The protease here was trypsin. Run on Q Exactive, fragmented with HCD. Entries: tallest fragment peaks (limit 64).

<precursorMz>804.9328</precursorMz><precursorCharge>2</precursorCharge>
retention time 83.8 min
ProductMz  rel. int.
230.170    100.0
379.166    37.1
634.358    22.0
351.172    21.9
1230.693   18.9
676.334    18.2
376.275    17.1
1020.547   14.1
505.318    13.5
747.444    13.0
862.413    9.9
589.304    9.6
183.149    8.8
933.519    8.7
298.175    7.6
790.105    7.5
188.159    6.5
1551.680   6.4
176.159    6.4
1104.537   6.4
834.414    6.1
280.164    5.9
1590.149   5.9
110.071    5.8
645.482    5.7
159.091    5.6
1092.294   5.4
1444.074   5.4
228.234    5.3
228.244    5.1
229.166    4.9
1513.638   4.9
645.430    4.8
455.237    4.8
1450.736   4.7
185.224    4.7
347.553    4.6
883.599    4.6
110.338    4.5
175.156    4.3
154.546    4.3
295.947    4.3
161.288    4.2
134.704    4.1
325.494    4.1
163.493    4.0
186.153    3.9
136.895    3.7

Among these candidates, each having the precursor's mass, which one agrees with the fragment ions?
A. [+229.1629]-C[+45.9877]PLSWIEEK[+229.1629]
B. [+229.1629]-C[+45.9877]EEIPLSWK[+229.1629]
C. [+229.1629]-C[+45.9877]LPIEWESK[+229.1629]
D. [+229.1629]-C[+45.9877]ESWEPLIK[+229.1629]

Best fit: A
Count of matched b and y ions: 12 for A, 3 for B, 5 for C and 3 for D.

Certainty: 0.99
Matched peaks: 376.275 [y1], 505.318 [y2], 634.358 [y3], 747.444 [y4], 933.519 [y5], 1020.547 [y6], 1230.693 [y8], 379.166 [b1], 589.304 [b3], 676.334 [b4], 862.413 [b5], 1104.537 [b7], 351.172 [a1], 834.414 [a5], 280.164 [int. PLS-H2O], 298.175 [int. PLS], 159.091 [immonium W], 230.170 [intact tag]